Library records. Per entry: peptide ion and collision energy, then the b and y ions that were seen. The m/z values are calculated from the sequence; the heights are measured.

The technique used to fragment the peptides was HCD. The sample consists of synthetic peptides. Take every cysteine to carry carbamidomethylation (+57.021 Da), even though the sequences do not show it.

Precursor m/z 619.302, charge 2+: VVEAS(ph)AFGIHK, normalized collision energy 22
147.113:130 <y1>
199.144:759 <b2>
284.172:230 <y2>
328.187:270 <b3>
399.224:100 <b4>
454.277:110 <y4>
520.234:370 <y9^2>
546.250:40 <b10^2>
569.768:999 <y10^2>
601.346:220 <y5>
672.383:110 <y6>
839.381:210 <y7>
910.418:350 <y8>
1039.461:529 <y9>
1091.492:130 <b10>

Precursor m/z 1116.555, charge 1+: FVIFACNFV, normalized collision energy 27
247.144:450 <b2>
265.155:100 <y2>
360.228:729 <b3>
379.198:90 <y3>
507.297:350 <b4>
539.228:749 <y4>
578.334:679 <b5>
610.265:290 <y5>
738.364:410 <b6>
757.334:450 <y6>
852.407:480 <b7>
870.418:270 <y7>
999.476:999 <b8>

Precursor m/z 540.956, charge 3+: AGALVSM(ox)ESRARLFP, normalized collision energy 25
116.071:20 <y1>
129.066:100 <b2>
200.103:230 <b3>
313.187:140 <b4>
412.255:60 <b5>
423.751:20 <y7^2>
561.790:40 <y9^2>
605.306:689 <y10^2>
654.840:999 <y11^2>
711.382:350 <y12^2>
746.901:130 <y13^2>
753.398:30 <b14^2>
775.411:140 <y14^2>

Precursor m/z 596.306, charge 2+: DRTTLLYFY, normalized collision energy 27
182.081:280 <y1>
329.150:549 <y2>
350.703:20 <b6^2>
432.235:50 <b7^2>
492.213:30 <y3>
587.315:90 <b5>
700.399:450 <b6>
863.462:999 <b7>
1010.531:260 <b8>

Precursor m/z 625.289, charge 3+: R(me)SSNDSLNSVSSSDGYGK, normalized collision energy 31
147.113:10 <y1>
204.134:90 <y2>
331.149:40 <b6^2>
367.198:40 <y3>
387.691:10 <b7^2>
424.219:170 <y4>
444.712:30 <b8^2>
459.231:40 <b4>
488.228:210 <b9^2>
539.246:70 <y5>
574.258:240 <b5>
607.288:10 <y12^2>
626.278:140 <y6>
661.290:509 <b6>
713.310:220 <y7>
774.374:450 <b7>
800.342:999 <y8>
888.417:140 <b8>
899.411:170 <y9>
975.449:150 <b9>
986.443:140 <y10>
1074.517:10 <b10>
1100.485:90 <y11>